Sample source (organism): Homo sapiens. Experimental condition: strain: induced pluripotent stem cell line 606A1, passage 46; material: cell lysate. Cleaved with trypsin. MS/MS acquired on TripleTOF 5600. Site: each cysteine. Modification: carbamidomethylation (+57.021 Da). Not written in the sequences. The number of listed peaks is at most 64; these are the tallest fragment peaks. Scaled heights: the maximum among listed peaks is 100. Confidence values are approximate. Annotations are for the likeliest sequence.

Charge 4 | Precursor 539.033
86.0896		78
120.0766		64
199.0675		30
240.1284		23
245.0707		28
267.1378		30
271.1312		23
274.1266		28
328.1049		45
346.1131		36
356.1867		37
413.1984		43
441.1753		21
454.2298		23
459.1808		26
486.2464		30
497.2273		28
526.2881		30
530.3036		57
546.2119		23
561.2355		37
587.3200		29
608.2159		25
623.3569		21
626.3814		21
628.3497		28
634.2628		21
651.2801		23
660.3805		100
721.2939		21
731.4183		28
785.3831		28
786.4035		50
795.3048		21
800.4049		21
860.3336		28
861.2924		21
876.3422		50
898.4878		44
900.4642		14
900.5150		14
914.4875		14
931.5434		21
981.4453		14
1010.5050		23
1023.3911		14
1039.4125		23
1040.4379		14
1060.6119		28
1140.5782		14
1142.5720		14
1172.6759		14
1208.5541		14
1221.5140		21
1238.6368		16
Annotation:
mz,ion
731.4183,y6
931.5434,y8 +SL
530.3036,y10²⁺ +GA
1172.6759,y11 +L
660.3805,y12²⁺ +F
981.4453,b8
199.0675,b2-H2O
Interpretation: ESEIIDFFLGASLKDEVLK, strong, 90%
Chemical formula: C99H157N21O32
Calculated monoisotopic mass: 2152.1304 Da
Backbone bonds with an ion: 5 of 18
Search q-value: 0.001
Protein: Small ribosomal subunit protein uS5 (RPS2, P15880)
Position in protein: 90-108
Organism: Homo sapiens
Precursor neutral mass: 2152.103 Da